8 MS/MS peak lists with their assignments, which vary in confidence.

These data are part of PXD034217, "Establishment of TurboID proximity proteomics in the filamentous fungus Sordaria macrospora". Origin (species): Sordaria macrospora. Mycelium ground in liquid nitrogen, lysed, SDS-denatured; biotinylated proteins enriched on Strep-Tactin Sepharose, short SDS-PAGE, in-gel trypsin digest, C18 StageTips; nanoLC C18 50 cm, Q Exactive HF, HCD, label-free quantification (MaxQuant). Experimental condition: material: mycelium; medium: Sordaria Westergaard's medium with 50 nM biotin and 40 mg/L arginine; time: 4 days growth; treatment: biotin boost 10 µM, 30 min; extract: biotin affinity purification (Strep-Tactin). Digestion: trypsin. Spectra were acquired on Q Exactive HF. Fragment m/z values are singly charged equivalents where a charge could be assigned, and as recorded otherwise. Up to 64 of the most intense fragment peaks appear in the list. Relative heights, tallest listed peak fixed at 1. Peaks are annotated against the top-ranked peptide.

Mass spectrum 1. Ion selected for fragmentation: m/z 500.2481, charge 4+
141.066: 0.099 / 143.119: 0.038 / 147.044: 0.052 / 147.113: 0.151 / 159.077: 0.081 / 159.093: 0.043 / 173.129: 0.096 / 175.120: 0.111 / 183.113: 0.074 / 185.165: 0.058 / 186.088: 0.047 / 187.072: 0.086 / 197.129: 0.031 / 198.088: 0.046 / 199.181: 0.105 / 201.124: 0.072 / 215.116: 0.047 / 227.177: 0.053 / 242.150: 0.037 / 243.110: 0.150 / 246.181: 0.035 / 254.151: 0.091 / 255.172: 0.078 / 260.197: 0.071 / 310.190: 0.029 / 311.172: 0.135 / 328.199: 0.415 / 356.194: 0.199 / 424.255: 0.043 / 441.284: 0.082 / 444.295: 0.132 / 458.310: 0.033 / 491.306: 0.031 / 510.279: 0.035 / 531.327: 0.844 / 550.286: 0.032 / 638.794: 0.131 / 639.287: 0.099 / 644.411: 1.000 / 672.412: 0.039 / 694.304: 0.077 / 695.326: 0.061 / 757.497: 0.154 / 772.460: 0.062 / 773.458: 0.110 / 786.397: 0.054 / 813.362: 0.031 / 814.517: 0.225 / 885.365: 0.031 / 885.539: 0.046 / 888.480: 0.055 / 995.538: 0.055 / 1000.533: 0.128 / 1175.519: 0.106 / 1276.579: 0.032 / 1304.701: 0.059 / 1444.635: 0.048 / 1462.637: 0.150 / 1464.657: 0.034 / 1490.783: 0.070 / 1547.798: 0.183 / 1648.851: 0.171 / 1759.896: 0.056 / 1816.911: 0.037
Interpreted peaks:
* 147.113 = y1
* 159.093 = immonium W
* 260.197 = y2
* 550.286 = y14^3+
* 813.362 = b14^2+
* 1304.701 = y11
* 1490.783 = y12
* 1547.798 = y13
* 1648.851 = y14
* 1759.896 = y15-H2O
* 1816.911 = y16-H2O
Candidate sequences:
1. YGETGWD[-18.0106]HREPSLDIIK (outside chance, 15%)
2. YGETGWDHREPSLD[-18.0106]IIK (outside chance, 15%)
Localization is not certain.

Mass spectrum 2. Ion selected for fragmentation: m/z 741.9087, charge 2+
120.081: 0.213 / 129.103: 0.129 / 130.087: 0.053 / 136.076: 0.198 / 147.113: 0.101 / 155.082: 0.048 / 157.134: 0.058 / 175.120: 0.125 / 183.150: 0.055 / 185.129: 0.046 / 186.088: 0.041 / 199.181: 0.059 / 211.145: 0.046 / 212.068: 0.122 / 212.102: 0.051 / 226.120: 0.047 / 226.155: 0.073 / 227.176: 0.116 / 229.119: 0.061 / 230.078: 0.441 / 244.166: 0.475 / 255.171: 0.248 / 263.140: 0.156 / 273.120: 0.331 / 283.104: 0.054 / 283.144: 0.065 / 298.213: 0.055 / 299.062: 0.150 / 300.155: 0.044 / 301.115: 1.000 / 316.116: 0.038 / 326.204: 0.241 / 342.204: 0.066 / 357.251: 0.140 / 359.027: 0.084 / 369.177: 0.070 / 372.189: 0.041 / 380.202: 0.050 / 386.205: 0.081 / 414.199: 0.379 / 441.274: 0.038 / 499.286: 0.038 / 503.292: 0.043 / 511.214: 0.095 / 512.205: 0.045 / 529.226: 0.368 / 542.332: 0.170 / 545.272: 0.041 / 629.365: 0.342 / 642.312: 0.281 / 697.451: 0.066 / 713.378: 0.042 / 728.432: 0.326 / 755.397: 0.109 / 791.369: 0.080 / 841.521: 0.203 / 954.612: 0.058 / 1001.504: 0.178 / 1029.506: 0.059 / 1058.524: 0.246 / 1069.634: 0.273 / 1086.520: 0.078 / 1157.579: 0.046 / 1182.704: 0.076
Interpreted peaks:
* 129.103 = y1-H2O
* 130.087 = y1-NH3
* 147.113 = y1
* 157.134 = AI-CO internal
* 183.150 = LP-CO internal
* 185.129 = AI internal
* 186.088 = NA internal
* 199.181 = LL-CO internal
* 211.145 = LP internal
* 212.068 = b2-H2O
* 226.155 = y2-H2O
* 227.176 = LL internal
* 229.119 = ID internal
* 230.078 = b2
* 244.166 = y2
* 273.120 = a3
* 283.104 = b3-H2O
* 300.155 = AID internal
* 301.115 = b3
* 342.204 = IDL internal
* 357.251 = y3
* 372.189 = VSGQ internal
* 386.205 = a4
* 414.199 = b4
* 441.274 = DLLV internal
* 511.214 = b5-H2O
* 512.205 = b5-NH3
* 529.226 = b5
* 542.332 = y5
* 629.365 = y6
* 642.312 = b6
* 728.432 = y7
* 755.397 = b7
* 841.521 = y8
* 954.612 = y9
* 1069.634 = y10
* 1182.704 = y11
Candidate sequences:
1. [+27.9949]-SNAIDLLVSGQLPK (probable, 85%)
Precursor error: -4.1 ppm | Bond coverage: 11 of 13

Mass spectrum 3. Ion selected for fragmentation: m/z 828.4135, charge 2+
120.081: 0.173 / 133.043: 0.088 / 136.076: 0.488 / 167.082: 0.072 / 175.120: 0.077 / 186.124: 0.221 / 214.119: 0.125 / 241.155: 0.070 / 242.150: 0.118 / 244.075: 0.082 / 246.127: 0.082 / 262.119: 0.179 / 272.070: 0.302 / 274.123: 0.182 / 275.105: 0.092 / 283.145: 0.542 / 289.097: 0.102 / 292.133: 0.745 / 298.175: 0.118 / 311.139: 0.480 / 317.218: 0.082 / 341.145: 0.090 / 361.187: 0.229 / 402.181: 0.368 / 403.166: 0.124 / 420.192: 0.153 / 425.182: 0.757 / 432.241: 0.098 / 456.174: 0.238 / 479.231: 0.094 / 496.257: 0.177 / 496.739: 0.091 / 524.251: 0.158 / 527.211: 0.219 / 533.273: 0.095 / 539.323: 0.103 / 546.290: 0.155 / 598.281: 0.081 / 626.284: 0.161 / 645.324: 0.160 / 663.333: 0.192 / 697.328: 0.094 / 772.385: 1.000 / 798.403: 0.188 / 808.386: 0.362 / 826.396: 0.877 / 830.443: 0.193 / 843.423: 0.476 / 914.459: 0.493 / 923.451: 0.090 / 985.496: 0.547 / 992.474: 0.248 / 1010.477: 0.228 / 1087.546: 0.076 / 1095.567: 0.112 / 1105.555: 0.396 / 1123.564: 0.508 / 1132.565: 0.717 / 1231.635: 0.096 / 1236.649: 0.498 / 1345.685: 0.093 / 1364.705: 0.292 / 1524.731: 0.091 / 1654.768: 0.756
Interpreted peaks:
* 120.081 = immonium F
* 136.076 = immonium Y
* 186.124 = NV-CO internal
* 214.119 = NV internal
* 262.119 = FN internal
* 283.145 = a2
* 311.139 = b2
* 317.218 = y3
* 341.145 = PEN internal
* 361.187 = FNV internal
* 425.182 = b3
* 432.241 = y4
* 456.174 = PEND internal
* 496.257 = a4
* 524.251 = b4
* 527.211 = PENDA internal
* 546.290 = y5
* 772.385 = y7
* 826.396 = y8-NH3
* 843.423 = y8
* 914.459 = y9
* 985.496 = y10
* 1132.565 = y11
* 1231.635 = y12
* 1345.685 = y13
Candidate sequences:
1. YFNVFAAAPENDAVK (probable, 90%)
Precursor error: +8.0 ppm | Bond coverage: 10 of 14

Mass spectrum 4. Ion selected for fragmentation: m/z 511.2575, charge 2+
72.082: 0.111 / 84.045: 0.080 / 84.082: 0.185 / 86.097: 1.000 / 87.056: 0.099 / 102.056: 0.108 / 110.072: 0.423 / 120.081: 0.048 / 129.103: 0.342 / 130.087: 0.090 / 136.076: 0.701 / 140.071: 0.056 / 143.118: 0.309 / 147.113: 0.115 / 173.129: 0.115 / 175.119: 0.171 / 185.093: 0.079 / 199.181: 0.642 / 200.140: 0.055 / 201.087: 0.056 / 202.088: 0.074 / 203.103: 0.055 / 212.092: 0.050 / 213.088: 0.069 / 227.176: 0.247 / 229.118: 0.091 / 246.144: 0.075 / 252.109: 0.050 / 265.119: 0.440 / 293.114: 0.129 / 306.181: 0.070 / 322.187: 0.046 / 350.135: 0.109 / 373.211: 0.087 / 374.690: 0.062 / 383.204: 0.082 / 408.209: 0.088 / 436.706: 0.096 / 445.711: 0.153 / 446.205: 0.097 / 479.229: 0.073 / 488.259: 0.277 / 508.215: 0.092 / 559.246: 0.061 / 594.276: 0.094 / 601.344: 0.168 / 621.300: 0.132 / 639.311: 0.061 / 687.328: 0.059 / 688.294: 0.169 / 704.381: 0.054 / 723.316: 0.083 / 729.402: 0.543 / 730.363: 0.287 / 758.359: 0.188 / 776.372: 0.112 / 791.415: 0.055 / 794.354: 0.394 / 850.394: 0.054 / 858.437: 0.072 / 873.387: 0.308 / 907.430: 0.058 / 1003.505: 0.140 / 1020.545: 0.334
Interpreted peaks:
* 84.045 = immonium E-H2O
* 86.097 = immonium L/I
* 87.056 = immonium N
* 102.056 = a1
* 110.072 = immonium H
* 203.103 = a2
* 213.088 = b2-H2O
* 229.118 = y2-NH3
* 246.144 = y2
* 322.187 = HAL internal
* 383.204 = y3
* 436.706 = b8-H2O^2+
* 445.711 = b8^2+
* 508.215 = b5-H2O
* 621.300 = b6-H2O
* 639.311 = b6
* 704.381 = y6
* 758.359 = b7-H2O
* 776.372 = b7
* 791.415 = y7
* 873.387 = b8-NH3
Candidate sequences:
1. ETSHALHNL (secure, 99%)
Precursor error: +1.6 ppm | Bond coverage: 5 of 8

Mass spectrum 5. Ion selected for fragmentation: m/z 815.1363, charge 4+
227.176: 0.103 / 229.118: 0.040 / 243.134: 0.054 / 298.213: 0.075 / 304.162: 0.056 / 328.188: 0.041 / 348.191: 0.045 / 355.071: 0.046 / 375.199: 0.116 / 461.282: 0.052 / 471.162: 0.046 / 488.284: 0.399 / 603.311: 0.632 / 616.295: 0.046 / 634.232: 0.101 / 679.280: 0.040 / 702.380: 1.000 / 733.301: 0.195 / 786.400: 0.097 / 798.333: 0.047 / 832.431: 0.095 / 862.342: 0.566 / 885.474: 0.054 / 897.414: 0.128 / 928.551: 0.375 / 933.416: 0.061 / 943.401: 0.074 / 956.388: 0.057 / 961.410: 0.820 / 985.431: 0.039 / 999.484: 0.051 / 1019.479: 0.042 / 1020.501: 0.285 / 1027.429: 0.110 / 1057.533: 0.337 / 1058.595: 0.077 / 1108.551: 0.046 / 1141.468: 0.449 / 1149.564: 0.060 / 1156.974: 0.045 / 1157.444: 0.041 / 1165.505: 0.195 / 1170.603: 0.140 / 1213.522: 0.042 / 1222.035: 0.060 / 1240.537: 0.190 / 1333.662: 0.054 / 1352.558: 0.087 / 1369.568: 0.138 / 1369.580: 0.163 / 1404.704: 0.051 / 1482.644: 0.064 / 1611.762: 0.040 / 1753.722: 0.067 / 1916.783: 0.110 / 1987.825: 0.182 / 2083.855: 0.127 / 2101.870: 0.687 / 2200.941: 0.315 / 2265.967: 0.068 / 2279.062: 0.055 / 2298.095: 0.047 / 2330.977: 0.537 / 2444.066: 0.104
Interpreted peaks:
* 227.176 = LI internal
* 229.118 = VE internal
* 243.134 = EL internal
* 304.162 = y2
* 328.188 = VEV internal
* 375.199 = y3
* 471.162 = b4
* 488.284 = y4
* 603.311 = y5
* 634.232 = b5
* 702.380 = y6
* 733.301 = b6
* 862.342 = b7
* 897.414 = b8-CH4SO
* 928.551 = y8
* 933.416 = a8
* 943.401 = b8-H2O
* 961.410 = b8
* 1156.974 = b21-NH3^2+
* 1165.505 = b21^2+
* 1213.522 = b22-NH3^2+
* 1222.035 = b22^2+
* 1369.580 = b13-H2O
* 1753.722 = b16
* 1916.783 = b17
* 1987.825 = b18
* 2083.855 = b19-H2O
* 2101.870 = b19
* 2200.941 = b20
Candidate sequences:
1. M[+15.9949]ADHYVEVPGGTNNHN[+0.9840]YANVELIVDIAER (uncertain, 40%)
2. M[+15.9949]ADHYVEVPGGTNN[+0.9840]HNYANVELIVDIAER (outside chance, 25%)
3. M[+15.9949]ADHYVEVPGGTN[+0.9840]NHNYANVELIVDIAER (outside chance, 20%)
4. M[+15.9949]ADHYVEVPGGTNNHNYAN[+0.9840]VELIVDIAER (outside chance, 5%)
Localization is not certain.

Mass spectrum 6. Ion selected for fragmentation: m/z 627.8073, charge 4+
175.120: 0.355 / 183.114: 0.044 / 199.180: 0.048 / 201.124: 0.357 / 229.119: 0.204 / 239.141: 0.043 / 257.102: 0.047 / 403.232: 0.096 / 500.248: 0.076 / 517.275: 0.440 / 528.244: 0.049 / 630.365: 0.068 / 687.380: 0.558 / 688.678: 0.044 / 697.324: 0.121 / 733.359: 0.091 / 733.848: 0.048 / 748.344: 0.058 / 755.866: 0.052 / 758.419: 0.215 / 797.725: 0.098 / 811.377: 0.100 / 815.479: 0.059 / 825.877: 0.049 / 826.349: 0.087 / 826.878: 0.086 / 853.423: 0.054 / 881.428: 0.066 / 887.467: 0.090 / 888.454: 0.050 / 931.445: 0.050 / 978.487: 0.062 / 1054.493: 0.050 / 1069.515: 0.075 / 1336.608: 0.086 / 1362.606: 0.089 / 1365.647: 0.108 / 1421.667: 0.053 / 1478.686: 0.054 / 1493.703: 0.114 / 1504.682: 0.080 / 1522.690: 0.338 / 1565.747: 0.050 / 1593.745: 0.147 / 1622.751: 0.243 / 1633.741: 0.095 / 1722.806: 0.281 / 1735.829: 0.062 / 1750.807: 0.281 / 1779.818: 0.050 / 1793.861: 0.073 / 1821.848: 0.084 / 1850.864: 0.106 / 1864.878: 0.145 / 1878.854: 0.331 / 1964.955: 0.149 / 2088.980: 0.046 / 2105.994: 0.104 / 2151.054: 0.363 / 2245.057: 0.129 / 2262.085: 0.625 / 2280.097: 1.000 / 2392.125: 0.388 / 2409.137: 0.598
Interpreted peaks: nothing assigned
Candidate sequences: not identified

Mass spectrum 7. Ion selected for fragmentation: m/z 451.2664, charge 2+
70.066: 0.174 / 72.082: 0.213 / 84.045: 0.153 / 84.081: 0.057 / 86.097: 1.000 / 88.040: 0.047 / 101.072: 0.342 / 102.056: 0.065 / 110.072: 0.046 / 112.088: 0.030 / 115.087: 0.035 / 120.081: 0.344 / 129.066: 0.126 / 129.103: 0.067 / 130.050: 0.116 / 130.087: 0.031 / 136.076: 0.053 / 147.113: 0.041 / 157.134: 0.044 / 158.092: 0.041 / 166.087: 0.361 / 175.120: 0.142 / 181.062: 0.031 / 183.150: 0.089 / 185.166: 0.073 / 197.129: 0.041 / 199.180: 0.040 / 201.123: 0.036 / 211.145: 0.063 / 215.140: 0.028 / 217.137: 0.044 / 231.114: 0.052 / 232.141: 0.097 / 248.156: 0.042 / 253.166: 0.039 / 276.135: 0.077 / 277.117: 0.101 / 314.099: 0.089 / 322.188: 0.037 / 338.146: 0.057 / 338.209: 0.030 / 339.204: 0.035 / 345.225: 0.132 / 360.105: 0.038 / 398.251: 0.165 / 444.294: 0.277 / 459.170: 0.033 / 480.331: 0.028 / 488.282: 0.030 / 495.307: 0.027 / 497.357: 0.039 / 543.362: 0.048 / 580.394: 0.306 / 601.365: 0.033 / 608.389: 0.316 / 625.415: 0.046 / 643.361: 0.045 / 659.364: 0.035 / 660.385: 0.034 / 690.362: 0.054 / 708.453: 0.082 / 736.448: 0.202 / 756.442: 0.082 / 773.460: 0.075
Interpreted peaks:
* 70.066 = immonium P
* 84.045 = immonium Q-NH3
* 86.097 = immonium L/I
* 101.072 = a2
* 112.088 = immonium R-NH3
* 120.081 = immonium F
* 129.066 = b2
* 166.087 = y1
* 183.150 = PL-CO internal
* 211.145 = PL internal
* 248.156 = b5^2+
* 276.135 = y2-H2O
* 277.117 = y2-NH3
* 339.204 = PLQ internal
* 398.251 = b4
* 480.331 = LRPL internal
* 495.307 = b5
* 580.394 = a6
* 608.389 = b6
* 643.361 = y5-NH3
* 660.385 = y5
* 708.453 = a7
* 736.448 = b7
* 756.442 = y6-NH3
Candidate sequences:
1. GALRPLQF (secure, 98%)
Precursor error: +0.1 ppm | Bond coverage: 6 of 7

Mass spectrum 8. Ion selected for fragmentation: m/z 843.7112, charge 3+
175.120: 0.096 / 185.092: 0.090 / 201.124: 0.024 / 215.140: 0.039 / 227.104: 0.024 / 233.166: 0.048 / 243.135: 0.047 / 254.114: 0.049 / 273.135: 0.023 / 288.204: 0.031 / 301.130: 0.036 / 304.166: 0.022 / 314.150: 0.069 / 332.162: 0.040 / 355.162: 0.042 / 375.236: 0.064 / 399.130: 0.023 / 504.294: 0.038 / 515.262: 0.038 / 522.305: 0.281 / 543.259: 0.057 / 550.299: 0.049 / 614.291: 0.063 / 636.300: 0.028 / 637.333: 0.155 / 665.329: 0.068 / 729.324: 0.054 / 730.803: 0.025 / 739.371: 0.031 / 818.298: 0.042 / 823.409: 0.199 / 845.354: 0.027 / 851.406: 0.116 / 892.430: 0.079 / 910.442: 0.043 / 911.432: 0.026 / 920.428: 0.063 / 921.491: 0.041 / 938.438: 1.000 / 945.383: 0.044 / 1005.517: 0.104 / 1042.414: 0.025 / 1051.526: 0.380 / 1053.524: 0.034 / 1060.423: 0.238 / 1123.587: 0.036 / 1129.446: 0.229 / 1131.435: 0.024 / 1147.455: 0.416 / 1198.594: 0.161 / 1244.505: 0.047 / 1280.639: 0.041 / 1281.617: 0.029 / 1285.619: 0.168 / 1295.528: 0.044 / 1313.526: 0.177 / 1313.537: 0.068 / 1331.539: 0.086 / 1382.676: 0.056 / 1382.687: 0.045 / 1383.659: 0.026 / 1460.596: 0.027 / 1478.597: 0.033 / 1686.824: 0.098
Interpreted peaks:
* 175.120 = y1
* 185.092 = SP internal
* 201.124 = SL internal
* 215.140 = a2
* 243.135 = b2
* 273.135 = YH-CO internal
* 288.204 = y2
* 301.130 = YH internal
* 314.150 = PSF-H2O internal
* 332.162 = PSF internal
* 375.236 = y3
* 504.294 = y4-H2O
* 515.262 = a4
* 522.305 = y4
* 543.259 = b4
* 614.291 = b5
* 637.333 = y5
* 729.324 = b6
* 730.803 = b13-H2O^2+
* 823.409 = y6
* 920.428 = y7-H2O
* 938.438 = y7
* 945.383 = b8
* 1042.414 = b9-H2O
* 1051.526 = y8
* 1060.423 = b9
* 1129.446 = b10-H2O
* 1147.455 = b10
* 1198.594 = y9
* 1244.505 = b11
* 1285.619 = y10
* 1313.526 = b12-H2O
* 1331.539 = b12
* 1382.676 = y11
* 1460.596 = b13-H2O
* 1478.597 = b13
Candidate sequences:
1. IEYHADDTDSPSFLS[+27.9949]WDFSLR (probable, 90%)
Precursor error: -0.6 ppm | Bond coverage: 17 of 20